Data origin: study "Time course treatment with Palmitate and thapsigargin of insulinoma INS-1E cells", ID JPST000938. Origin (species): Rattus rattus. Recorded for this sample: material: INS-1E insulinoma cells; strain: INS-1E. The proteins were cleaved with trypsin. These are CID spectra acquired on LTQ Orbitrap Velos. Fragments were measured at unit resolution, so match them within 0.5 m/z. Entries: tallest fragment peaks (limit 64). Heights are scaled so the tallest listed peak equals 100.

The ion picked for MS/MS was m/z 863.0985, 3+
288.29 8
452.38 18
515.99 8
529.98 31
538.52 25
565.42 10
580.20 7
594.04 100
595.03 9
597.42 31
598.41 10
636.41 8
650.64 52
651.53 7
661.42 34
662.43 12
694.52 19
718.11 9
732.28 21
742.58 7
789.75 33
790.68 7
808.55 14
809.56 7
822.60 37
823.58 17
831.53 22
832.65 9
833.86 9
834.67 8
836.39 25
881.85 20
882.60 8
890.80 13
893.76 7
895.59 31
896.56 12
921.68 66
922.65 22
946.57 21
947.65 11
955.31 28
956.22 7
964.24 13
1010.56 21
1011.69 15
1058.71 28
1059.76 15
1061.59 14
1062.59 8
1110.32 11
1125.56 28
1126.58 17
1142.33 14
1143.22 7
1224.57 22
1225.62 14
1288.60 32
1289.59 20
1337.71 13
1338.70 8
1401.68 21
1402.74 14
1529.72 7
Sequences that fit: {"(+304.21)-FLEQVHQLYDDSFPM(+15.99)EIR": "99%"}
Modified residues: an iTRAQ 8-plex tag on the N-terminus and oxidation on M15
Elemental formula: C110[13C]7H175N28[15N]O35S
Monoisotopic mass: 2586.2731 Da
Explained intensity: 68%
Backbone bonds with an ion: 14 of 17
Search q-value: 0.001
Precursor neutral mass: 2586.274 Da
Assignments: 288.29: y2 | 452.38: b1 | 529.98: b6²⁺ | 565.42: b2 | 594.04: b7²⁺ | 650.64: b8²⁺ | 661.42: y5 | 662.43: y5 M+1 | 694.52: b3 | 732.28: b9²⁺ | 789.75: b10²⁺ | 808.55: y6 | 809.56: y6 M+1 | 822.60: b4 | 823.58: b4 M+1 | 890.80: b12²⁺ | 893.76: a5 | 895.59: y7 | 896.56: y7 M+1 | 921.68: b5 | 922.65: b5 M+1 | 955.31: b13-H2O²⁺ | 964.24: b13²⁺ | 1010.56: y8 | 1011.69: y8 M+1 | 1058.71: b6 | 1059.76: b6 M+1 | 1125.56: y9 | 1126.58: y9 M+1 | 1288.60: y10 | 1289.59: y10 M+1 | 1401.68: y11 | 1402.74: y11 M+1 | 1529.72: y12